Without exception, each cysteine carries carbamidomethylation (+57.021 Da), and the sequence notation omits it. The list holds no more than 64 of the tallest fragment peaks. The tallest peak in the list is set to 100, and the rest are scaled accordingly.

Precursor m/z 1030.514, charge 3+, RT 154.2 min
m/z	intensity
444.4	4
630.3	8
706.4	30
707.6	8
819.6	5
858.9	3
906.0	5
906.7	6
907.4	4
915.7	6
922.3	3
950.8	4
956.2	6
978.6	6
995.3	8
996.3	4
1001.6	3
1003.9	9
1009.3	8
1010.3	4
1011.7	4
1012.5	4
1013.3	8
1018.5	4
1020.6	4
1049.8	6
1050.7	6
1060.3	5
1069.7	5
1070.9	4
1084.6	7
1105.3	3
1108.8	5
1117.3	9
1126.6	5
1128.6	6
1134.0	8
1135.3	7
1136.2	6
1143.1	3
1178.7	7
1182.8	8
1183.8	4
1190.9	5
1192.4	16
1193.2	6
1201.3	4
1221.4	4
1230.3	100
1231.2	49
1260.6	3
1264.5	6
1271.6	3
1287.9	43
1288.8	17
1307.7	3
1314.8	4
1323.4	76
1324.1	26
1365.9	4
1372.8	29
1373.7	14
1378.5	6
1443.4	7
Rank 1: KGYEVLFLVEPVDEYCIQSLPEFEGK isolated at M+1 (highly likely, 90%)
Molecular formula: C143H214N30O44S | Theoretical neutral mass: 3087.5151 Da | Intensity explained: 11% | Measured neutral mass: 3088.520 Da (M+1 peak) | Residues whose order the peaks leave open: K1-V9, V12-Y15, C16-L20, P21-K26
Annotation:
706.4 → y6
1192.4 → b20 2+
1178.7 → b10
1049.8 → b9
956.2 → y16 2+
1020.6 → y17 2+
907.4 → y15 2+
1307.7 → y11

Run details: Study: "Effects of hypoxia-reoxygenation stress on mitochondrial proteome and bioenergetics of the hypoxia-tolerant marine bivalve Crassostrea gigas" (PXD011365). The analysed material came from Magallana gigas. Sample details: material: gill mitochondria; extract: phosphoprotein-enriched mitochondrial proteins. The digest was prepared with trypsin. Acquired with CID fragmentation. The fragment scans are low resolution (about ±0.5 m/z).